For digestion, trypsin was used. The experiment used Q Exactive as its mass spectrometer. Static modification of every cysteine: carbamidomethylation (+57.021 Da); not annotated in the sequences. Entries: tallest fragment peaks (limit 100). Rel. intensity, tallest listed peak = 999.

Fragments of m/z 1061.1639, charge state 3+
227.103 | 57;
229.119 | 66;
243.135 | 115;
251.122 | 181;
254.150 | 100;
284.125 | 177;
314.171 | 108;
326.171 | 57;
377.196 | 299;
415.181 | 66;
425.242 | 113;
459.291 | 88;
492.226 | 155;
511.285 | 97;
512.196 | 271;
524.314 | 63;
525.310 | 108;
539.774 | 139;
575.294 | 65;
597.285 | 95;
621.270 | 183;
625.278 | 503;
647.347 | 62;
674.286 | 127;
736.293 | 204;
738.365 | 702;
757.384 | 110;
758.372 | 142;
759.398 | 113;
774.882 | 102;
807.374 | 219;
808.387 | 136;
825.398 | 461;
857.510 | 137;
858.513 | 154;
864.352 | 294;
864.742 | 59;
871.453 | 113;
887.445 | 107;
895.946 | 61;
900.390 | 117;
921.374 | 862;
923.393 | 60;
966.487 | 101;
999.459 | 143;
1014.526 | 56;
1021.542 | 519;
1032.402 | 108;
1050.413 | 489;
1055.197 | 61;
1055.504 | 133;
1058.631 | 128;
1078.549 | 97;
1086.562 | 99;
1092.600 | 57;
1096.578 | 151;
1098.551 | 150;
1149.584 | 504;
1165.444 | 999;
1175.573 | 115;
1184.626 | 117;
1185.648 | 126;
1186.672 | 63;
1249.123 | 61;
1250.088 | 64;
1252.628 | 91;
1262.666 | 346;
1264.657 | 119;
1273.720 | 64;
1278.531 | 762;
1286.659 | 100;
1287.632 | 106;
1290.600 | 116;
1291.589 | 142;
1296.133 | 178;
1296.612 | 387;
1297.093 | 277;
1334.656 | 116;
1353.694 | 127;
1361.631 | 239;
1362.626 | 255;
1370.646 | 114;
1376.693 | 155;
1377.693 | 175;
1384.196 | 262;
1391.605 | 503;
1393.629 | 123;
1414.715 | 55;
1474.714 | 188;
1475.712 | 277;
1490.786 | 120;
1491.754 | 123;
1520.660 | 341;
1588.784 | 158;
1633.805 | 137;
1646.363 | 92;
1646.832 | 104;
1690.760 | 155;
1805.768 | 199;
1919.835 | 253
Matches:
  VCHDIISPVGAINN(deam)GLELLDEGGADEDAMR (moderate)
  VCHDIISPVGAIN(deam)NGLELLDEGGADEDAMR (very weak)
Annotated peaks for the first candidate: 377.196 is y3, 492.226 is y4, 621.270 is y5, 736.293 is y6, 864.352 is y8, 921.374 is y9, 1050.413 is y10, 1165.444 is y11, 1278.531 is y12, 1391.605 is y13, 1520.660 is y14, 1690.760 is y16, 1805.768 is y17, 1919.835 is y18, 512.196 is b4, 625.278 is b5, 738.365 is b6, 825.398 is b7, 1078.549 is b10, 539.774 is b10²⁺, 1149.584 is b11, 575.294 is b11²⁺, 1262.666 is b12, 1376.693 is b13, 1491.754 is b14, 774.882 is b15²⁺, 895.946 is b17²⁺, 1032.402 is y10-H2O, 807.374 is b7-H2O, 1474.714 is b14-NH3, 887.445 is b17-NH3²⁺, 597.285 is a5, 1055.504 is prec-NH3³⁺, 229.119 is internal-DI, 243.135 is internal-LE, 254.150 is internal-PVG, 415.181 is internal-N(deam)GLE, 1377.693 is b13 iso1, 1475.712 is b14-NH3 iso1